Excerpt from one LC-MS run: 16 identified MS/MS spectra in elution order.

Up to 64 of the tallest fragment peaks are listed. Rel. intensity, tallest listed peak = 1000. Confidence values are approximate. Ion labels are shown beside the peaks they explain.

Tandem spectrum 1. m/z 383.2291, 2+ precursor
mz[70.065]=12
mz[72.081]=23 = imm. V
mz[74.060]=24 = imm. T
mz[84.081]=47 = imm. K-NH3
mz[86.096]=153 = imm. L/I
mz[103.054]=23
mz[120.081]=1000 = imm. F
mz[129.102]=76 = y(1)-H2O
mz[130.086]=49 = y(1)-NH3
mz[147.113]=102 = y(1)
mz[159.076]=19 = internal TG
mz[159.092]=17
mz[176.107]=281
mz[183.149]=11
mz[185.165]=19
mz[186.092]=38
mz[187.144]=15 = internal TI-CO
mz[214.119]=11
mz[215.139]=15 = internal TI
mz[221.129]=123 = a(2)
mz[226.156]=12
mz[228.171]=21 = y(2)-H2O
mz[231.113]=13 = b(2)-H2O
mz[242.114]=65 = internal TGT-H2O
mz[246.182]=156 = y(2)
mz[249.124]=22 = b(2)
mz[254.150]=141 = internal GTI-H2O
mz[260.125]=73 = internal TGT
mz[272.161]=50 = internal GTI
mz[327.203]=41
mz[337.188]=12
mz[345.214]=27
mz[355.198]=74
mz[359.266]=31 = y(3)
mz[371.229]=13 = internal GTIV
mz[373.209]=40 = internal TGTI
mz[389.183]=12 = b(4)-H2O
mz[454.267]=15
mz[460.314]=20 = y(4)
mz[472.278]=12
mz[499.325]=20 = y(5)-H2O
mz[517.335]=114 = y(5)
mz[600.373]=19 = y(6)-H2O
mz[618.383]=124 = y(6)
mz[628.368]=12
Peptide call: FTGTIVK
Conf.: almost certain, 99%
Backbone bonds with an ion: 6 of 6
Measured neutral mass: 764.444 Da
Residues the ladder does not order: none

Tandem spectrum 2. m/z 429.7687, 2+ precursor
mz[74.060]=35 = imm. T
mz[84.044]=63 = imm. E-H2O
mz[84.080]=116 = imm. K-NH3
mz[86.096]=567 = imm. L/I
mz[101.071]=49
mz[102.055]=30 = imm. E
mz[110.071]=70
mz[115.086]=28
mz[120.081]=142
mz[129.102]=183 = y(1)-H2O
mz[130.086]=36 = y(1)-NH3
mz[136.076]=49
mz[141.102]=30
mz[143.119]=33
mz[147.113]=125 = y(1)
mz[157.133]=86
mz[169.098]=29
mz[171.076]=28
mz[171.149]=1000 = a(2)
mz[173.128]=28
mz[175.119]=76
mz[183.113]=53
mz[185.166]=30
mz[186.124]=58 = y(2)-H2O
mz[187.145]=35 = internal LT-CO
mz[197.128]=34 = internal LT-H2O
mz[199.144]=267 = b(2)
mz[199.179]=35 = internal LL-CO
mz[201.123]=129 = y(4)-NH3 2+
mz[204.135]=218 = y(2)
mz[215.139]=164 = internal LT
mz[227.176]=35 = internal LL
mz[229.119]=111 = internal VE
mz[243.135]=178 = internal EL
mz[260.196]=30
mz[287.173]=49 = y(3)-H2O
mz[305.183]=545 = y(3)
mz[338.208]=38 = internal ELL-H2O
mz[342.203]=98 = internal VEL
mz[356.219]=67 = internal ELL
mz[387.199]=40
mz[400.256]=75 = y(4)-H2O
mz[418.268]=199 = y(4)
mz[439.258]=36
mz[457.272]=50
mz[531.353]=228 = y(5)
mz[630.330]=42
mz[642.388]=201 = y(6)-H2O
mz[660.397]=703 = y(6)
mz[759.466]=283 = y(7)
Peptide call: VVELLTGK
Conf.: almost certain, 99%
Backbone bonds with an ion: 7 of 7
Measured neutral mass: 857.523 Da
Residues the ladder does not order: none

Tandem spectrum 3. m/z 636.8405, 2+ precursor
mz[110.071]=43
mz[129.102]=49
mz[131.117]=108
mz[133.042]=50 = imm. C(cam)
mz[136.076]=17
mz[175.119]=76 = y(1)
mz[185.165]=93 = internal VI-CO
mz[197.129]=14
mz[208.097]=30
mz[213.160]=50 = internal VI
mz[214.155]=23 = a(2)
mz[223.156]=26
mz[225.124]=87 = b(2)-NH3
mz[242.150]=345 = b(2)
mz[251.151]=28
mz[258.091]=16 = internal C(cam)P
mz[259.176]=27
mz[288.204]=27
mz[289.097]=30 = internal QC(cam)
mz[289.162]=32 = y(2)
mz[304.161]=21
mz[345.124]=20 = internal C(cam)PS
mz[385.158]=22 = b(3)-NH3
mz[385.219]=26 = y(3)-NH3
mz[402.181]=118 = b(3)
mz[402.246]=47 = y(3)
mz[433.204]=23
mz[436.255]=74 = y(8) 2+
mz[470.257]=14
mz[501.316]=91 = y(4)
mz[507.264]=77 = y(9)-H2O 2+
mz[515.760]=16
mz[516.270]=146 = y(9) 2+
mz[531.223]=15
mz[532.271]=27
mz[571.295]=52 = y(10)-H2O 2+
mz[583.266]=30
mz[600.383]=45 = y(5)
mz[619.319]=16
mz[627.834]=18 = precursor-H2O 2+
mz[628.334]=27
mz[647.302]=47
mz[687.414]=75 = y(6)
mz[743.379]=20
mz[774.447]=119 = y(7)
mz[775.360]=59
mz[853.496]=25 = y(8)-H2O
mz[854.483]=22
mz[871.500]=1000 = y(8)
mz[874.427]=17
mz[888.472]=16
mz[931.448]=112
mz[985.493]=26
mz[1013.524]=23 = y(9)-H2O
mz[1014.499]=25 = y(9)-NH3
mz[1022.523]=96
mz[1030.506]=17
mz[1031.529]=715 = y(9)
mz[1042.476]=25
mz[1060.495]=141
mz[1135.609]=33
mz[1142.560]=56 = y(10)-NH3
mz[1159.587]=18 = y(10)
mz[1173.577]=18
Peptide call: LQC(cam)PSSVVINR
Conf.: almost certain, 99%
Backbone bonds with an ion: 10 of 10
Measured neutral mass: 1271.666 Da
Residues the ladder does not order: none

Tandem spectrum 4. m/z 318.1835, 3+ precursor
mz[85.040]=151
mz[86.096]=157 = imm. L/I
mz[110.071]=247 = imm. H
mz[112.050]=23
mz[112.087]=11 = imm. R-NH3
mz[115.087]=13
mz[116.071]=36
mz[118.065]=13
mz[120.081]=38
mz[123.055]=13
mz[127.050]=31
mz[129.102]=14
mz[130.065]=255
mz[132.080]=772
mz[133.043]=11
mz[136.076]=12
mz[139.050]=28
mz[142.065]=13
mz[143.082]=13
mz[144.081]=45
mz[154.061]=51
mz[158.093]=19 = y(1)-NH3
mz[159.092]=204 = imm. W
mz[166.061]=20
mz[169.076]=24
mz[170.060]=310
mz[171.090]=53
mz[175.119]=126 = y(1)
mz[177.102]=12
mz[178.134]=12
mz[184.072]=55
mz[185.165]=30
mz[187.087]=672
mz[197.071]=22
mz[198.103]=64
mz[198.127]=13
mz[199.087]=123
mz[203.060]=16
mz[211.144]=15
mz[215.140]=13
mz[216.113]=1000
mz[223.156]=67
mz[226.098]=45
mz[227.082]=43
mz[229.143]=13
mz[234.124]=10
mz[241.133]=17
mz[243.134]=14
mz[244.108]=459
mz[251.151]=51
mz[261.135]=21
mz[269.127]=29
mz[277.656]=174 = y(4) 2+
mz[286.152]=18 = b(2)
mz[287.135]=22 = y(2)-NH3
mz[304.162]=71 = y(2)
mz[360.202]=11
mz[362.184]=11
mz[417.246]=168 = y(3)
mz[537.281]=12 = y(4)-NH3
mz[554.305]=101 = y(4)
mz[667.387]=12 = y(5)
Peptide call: WVIHIER
Conf.: almost certain, 99%
Backbone bonds with an ion: 5 of 6
Measured neutral mass: 951.529 Da
Residues the ladder does not order: W1-V2

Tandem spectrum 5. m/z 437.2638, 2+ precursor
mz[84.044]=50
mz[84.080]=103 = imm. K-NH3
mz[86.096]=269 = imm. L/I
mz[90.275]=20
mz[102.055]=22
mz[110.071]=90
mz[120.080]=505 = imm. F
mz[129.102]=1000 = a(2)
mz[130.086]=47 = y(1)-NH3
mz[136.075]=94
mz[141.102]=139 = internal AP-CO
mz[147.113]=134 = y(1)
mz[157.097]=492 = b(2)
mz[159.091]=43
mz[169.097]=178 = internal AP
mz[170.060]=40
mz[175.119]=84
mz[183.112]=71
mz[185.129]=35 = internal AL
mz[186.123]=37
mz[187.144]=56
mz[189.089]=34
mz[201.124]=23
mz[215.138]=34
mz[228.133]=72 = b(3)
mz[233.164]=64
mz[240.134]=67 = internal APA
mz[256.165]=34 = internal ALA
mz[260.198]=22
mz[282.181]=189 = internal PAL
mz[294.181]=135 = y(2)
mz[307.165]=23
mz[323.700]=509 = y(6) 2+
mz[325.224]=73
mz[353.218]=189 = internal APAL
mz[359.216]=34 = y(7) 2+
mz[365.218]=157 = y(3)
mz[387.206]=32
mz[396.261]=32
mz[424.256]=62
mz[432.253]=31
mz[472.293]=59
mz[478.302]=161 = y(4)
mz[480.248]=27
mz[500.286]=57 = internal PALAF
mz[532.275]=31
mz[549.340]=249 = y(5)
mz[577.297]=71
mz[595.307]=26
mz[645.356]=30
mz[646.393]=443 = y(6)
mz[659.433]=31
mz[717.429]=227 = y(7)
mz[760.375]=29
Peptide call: GVAPALAFK
Conf.: almost certain, 99%
Backbone bonds with an ion: 7 of 8
Measured neutral mass: 872.513 Da
Residues the ladder does not order: G1-V2

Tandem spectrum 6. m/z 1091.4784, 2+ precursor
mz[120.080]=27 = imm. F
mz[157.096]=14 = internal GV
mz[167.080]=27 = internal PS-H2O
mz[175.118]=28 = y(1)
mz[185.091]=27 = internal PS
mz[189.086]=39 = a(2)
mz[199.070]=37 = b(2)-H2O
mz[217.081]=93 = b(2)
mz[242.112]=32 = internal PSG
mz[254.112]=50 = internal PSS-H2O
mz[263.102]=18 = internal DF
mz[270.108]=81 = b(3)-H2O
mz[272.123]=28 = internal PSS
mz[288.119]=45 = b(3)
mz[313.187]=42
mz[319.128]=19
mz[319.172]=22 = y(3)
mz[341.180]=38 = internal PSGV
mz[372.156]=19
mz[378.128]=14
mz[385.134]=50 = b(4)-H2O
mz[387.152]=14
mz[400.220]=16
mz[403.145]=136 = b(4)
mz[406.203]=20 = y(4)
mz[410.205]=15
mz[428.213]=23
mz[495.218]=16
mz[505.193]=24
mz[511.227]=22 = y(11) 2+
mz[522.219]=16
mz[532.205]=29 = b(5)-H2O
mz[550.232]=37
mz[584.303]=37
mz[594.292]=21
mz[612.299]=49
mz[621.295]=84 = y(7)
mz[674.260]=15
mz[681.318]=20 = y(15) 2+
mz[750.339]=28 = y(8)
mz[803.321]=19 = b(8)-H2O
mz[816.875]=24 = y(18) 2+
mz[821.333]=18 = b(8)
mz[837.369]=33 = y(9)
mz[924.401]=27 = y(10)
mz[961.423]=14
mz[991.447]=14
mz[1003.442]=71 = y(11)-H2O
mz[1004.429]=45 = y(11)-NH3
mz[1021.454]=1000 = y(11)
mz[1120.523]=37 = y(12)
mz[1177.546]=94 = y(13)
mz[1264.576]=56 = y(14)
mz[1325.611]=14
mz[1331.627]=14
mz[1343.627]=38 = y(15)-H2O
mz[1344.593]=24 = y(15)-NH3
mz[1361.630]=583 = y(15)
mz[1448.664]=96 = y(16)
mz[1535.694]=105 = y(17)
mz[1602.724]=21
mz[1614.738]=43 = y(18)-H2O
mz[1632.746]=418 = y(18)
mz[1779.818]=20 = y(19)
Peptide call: DTADFPSSPSGVPSSEAGSSGSR
Conf.: almost certain, 99%
Backbone bonds with an ion: 18 of 22
Measured neutral mass: 2180.942 Da
Residues the ladder does not order: D1-T2, A17-S19, G21-S22

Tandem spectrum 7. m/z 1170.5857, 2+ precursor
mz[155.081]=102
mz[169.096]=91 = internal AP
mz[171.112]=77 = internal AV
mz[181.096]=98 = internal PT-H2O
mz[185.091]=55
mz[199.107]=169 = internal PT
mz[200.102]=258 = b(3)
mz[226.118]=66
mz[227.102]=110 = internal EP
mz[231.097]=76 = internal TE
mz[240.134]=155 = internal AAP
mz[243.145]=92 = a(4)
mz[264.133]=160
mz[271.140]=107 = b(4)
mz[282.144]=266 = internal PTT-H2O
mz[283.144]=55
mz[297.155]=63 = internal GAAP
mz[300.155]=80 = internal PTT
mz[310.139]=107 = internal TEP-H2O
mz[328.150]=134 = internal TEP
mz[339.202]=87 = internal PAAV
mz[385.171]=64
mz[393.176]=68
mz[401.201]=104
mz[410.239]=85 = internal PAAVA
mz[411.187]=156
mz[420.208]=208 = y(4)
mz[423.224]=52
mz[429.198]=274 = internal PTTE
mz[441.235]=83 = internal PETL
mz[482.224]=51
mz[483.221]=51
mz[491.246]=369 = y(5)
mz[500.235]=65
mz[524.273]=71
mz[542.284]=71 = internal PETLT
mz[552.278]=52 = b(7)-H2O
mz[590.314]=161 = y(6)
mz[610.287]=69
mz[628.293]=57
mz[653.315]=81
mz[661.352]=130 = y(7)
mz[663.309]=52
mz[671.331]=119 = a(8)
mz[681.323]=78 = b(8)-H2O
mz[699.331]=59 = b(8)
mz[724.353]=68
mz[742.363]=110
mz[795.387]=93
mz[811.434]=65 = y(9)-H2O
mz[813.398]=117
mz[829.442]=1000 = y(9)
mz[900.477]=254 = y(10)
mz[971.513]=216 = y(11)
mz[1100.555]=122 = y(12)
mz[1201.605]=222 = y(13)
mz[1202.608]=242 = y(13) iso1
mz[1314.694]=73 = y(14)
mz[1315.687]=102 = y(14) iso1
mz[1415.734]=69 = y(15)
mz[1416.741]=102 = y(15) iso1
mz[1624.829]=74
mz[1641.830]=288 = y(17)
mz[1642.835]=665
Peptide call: AGAAPTTEPETLTEAAPAAVAGSEK
Conf.: almost certain, 99%
Backbone bonds with an ion: 14 of 24
Measured neutral mass: 2339.157 Da
Residues the ladder does not order: A1-A3, P5-E8, P9-E10, P17-A18, G22-K25

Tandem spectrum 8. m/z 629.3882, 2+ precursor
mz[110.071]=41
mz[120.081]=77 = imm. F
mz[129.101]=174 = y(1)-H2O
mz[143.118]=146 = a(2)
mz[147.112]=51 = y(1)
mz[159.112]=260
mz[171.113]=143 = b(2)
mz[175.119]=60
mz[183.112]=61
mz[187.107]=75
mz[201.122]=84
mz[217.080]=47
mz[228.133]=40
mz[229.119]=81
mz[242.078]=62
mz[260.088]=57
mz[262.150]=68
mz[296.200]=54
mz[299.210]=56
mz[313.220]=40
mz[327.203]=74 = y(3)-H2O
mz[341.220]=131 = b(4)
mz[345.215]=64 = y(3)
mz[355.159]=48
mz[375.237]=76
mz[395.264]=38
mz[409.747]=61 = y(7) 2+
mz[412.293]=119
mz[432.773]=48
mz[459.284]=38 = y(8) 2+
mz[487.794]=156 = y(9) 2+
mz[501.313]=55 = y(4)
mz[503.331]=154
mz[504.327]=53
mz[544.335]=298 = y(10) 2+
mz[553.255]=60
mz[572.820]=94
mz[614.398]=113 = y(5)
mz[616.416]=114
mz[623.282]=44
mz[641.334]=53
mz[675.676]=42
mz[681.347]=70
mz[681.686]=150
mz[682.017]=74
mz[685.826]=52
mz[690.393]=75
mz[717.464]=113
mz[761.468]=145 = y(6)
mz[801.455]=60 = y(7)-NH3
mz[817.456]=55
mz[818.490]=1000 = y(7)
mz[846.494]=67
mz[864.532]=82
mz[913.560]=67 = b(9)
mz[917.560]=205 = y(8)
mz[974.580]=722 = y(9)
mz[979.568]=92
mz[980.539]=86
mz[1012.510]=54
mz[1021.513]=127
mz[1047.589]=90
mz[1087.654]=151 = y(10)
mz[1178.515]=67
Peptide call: GLLGVGFLRPTK
Conf.: almost certain, 99%
Backbone bonds with an ion: 9 of 11
Measured neutral mass: 1256.762 Da
Residues the ladder does not order: G1-L2, P10-T11

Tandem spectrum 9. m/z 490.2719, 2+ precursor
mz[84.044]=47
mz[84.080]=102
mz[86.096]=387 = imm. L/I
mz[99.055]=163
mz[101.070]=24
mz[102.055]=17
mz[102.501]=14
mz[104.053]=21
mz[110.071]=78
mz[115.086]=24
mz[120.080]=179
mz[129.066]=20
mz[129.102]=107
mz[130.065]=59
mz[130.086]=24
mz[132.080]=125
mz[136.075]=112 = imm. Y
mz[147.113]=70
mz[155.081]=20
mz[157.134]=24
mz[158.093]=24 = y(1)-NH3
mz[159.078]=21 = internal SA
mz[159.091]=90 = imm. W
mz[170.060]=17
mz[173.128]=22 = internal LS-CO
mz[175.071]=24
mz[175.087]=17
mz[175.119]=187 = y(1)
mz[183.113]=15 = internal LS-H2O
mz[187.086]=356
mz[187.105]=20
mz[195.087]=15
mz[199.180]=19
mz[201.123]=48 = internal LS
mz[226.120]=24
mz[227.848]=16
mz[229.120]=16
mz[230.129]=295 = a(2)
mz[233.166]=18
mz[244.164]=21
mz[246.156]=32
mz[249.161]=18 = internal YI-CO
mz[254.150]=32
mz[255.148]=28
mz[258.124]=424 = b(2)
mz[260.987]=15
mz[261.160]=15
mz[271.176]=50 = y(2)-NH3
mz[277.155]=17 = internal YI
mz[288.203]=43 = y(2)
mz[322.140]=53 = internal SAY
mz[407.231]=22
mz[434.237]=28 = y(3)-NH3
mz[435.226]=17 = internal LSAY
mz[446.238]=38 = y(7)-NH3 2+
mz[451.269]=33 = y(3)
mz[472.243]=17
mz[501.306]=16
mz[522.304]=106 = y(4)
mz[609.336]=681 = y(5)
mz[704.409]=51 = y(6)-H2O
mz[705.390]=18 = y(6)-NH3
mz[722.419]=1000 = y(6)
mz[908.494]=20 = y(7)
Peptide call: AWLSAYIR
Conf.: almost certain, 99%
Backbone bonds with an ion: 7 of 7
Measured neutral mass: 978.529 Da
Residues the ladder does not order: none

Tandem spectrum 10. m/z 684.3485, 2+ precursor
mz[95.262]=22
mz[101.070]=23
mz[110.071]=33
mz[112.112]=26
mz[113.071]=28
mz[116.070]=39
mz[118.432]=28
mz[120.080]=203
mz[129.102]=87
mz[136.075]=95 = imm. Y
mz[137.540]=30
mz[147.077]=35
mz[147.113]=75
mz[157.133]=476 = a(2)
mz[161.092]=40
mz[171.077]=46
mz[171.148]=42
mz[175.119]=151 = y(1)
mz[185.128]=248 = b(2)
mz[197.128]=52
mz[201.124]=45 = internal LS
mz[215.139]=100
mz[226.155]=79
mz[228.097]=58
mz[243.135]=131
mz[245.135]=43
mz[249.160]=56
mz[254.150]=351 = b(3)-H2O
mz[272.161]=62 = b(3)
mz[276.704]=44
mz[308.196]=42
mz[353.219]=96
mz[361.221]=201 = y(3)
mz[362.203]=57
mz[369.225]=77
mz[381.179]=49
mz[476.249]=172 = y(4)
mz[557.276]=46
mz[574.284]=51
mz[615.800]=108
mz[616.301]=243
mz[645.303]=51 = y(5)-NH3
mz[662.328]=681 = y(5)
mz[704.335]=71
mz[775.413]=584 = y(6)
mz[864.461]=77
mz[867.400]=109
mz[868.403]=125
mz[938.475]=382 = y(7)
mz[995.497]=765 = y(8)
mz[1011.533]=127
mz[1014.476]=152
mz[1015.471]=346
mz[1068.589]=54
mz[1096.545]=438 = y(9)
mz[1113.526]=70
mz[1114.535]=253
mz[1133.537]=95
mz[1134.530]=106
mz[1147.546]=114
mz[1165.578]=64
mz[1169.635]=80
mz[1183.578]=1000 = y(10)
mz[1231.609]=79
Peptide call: ALSTGYIWDSVR
Conf.: highly likely, 90%
Backbone bonds with an ion: 9 of 11
Measured neutral mass: 1366.682 Da
Residues the ladder does not order: A1-L2, S10-V11

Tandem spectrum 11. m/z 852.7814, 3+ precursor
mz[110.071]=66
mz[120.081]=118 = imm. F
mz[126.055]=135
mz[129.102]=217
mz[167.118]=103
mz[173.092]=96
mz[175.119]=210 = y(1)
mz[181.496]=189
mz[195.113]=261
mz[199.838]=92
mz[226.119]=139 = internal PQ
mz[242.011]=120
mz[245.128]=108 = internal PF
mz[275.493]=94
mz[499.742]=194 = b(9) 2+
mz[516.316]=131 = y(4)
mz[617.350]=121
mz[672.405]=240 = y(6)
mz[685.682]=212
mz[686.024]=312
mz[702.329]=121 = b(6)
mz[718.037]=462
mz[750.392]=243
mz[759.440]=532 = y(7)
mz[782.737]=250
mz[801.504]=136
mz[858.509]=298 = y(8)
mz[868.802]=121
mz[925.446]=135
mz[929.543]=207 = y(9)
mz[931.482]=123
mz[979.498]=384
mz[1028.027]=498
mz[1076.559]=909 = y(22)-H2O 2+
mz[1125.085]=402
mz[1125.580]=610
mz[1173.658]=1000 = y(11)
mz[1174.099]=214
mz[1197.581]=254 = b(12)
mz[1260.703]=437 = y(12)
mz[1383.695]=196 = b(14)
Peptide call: KEEVSEPQAAAGVSPFAVSGVVLER
Conf.: highly likely, 90%
Backbone bonds with an ion: 11 of 24
Measured neutral mass: 2555.322 Da
Residues the ladder does not order: K1-E6, P7-A9, A10-G12, P15-F16, G20-V21, V22-E24

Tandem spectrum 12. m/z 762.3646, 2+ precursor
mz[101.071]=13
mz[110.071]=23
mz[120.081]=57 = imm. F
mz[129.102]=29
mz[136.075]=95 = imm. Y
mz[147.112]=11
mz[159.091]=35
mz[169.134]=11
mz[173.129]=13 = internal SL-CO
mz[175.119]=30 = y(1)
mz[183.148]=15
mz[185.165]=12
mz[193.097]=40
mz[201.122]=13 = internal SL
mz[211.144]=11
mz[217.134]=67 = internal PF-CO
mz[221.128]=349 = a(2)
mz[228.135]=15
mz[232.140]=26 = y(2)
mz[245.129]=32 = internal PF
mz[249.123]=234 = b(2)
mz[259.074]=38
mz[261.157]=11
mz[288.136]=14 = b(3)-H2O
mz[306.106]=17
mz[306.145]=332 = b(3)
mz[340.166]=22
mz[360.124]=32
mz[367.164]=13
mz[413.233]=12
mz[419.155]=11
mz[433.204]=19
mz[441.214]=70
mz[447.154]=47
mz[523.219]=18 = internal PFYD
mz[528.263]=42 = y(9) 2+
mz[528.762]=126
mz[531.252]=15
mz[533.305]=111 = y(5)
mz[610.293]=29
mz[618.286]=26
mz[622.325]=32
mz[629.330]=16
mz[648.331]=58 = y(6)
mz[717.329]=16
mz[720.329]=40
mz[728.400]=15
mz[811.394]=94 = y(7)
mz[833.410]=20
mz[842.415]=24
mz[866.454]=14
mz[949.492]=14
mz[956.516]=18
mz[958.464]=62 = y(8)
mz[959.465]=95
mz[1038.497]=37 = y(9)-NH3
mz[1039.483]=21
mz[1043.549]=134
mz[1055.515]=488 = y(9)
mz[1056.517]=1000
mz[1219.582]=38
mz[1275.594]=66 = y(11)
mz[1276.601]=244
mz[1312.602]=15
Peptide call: TFGYPFYDTSLGR
Conf.: almost certain, 99%
Backbone bonds with an ion: 9 of 12
Measured neutral mass: 1522.715 Da
Residues the ladder does not order: T1-F2, T9-L11

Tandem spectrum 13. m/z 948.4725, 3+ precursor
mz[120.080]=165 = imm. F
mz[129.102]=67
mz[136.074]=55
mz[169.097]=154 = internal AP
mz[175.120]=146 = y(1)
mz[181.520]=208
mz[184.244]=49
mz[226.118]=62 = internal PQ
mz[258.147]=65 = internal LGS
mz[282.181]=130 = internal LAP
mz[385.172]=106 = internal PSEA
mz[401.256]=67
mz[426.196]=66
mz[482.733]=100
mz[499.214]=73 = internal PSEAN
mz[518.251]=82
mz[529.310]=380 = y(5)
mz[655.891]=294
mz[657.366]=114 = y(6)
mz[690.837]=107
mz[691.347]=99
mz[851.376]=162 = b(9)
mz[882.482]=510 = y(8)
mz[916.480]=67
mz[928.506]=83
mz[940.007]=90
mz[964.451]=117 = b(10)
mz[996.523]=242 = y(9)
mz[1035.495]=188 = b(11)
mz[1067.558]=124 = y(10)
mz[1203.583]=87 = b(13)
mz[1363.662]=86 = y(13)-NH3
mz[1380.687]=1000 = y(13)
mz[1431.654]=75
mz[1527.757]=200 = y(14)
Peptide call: FSAC(cam)SGAAVLAPALFPSEANPQQPLGSR
Conf.: highly likely, 90%
Backbone bonds with an ion: 12 of 27
Measured neutral mass: 2842.396 Da
Residues the ladder does not order: F1-V9, P12-A13, P16-E18, P21-Q22, P24-S27

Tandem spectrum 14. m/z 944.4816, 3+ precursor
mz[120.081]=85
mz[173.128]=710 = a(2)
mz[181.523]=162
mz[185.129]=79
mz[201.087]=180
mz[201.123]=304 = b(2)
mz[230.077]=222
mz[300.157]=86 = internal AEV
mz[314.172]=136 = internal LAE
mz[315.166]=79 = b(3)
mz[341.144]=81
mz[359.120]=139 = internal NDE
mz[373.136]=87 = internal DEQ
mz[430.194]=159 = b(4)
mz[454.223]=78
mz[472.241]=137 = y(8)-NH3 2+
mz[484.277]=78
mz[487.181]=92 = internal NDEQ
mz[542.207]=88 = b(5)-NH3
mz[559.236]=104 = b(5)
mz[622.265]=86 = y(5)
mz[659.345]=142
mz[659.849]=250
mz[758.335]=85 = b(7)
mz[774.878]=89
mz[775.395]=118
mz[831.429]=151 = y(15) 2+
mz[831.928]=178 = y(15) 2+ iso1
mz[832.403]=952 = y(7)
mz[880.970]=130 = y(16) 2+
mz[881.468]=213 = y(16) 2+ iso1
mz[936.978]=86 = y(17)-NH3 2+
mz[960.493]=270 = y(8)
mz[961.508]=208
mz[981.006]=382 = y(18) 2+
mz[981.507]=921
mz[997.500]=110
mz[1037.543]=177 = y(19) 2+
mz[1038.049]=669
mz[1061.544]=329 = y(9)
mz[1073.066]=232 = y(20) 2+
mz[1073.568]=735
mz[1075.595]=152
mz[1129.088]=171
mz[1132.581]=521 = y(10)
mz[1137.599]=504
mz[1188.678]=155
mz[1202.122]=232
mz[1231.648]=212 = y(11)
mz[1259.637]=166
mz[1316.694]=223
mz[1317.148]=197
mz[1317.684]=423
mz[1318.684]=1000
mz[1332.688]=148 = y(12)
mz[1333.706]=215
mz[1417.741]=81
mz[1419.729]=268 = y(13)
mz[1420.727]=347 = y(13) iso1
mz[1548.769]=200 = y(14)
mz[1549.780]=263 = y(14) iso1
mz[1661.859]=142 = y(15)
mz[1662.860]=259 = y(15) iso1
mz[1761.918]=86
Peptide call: SLNDEQALAEVLESTVATKPLC(cam)TEGR
Conf.: highly likely, 90%
Backbone bonds with an ion: 18 of 25
Measured neutral mass: 2830.423 Da
Residues the ladder does not order: S1-L2, A9-E10, P20-L21, C22-R26

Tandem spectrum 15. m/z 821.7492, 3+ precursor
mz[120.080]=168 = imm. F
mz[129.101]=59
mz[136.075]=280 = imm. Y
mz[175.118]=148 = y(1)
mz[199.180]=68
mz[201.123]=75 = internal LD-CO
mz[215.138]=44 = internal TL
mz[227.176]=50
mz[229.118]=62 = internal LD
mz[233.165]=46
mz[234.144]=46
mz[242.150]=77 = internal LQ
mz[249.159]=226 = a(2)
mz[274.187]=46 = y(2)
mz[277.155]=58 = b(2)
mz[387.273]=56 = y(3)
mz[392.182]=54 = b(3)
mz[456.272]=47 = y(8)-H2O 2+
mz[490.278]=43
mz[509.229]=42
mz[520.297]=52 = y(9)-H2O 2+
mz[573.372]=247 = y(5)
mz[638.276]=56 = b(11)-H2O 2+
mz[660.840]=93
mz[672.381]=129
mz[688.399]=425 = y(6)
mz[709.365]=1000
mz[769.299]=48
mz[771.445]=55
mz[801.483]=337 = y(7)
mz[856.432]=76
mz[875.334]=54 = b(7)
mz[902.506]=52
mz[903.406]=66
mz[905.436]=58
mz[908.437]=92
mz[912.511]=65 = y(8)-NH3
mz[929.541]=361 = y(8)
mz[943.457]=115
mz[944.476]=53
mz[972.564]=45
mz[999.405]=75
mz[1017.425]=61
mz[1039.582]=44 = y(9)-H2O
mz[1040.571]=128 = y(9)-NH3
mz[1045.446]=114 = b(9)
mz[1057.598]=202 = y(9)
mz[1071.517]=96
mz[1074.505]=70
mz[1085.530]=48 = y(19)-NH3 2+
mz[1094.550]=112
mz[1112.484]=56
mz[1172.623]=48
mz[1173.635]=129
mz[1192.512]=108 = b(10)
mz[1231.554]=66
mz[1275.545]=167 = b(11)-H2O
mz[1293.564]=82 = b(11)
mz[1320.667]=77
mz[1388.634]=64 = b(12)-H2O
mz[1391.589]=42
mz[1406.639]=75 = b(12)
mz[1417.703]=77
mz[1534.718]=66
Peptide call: YLDAC(cam)DHGLFTLQQIDSVIVR
Conf.: almost certain, 99%
Backbone bonds with an ion: 14 of 20
Measured neutral mass: 2462.226 Da
Residues the ladder does not order: Y1-L2, A4-H7, G8-L9, S17-V18

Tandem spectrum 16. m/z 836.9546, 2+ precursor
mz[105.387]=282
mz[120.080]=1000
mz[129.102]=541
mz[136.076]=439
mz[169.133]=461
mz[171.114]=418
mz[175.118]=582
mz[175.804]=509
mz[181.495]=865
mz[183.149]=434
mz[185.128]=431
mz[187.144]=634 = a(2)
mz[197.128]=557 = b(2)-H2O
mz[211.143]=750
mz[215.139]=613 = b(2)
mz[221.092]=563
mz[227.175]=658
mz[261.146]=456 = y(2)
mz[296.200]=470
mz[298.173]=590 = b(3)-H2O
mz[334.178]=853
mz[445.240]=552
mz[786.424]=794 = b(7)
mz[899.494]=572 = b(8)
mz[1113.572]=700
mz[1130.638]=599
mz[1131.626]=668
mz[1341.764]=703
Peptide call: ITTELVEIISGANALE
Conf.: highly likely, 90%
Backbone bonds with an ion: 4 of 15
Measured neutral mass: 1671.895 Da
Residues the ladder does not order: I1-T2, T3-E7, I9-A14, L15-E16

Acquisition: Taxon: Toxoplasma gondii ME49. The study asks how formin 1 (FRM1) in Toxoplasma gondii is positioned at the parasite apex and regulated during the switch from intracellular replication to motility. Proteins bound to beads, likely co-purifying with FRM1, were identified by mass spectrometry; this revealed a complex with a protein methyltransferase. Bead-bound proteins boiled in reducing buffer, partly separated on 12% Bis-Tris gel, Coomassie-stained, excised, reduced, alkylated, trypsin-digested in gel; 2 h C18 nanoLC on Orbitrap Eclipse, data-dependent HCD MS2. Enzyme: trypsin. Source instrument: Orbitrap Eclipse.